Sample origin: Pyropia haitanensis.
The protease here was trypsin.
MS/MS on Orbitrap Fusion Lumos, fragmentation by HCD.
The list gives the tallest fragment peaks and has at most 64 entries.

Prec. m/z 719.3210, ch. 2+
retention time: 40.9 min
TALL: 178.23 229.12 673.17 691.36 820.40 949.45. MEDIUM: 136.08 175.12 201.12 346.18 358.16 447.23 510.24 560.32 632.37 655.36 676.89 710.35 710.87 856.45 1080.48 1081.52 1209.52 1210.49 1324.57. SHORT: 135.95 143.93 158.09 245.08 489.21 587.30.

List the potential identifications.
- IDEMEEMLTGNR 0.99

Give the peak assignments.
y1-NH3 = 158.09; y1 = 175.12; a2 = 201.12; b2 = 229.12; DE internal = 245.08; y3 = 346.18; b3 = 358.16; y4 = 447.23; b4 = 489.21; y5 = 560.32; y6 = 691.36; y7 = 820.40; y8 = 949.45; y9 = 1080.48; y10 = 1209.52; y11 = 1324.57

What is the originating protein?
Uncharacterized protein (I4F81_003593, A0ACC3BT12, Pyropia yezoensis), residues 158 to 169.

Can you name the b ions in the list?
b2, b3 and b4.

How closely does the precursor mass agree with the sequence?
Since the calculated m/z is 719.3211, the error works out to -0.1 ppm.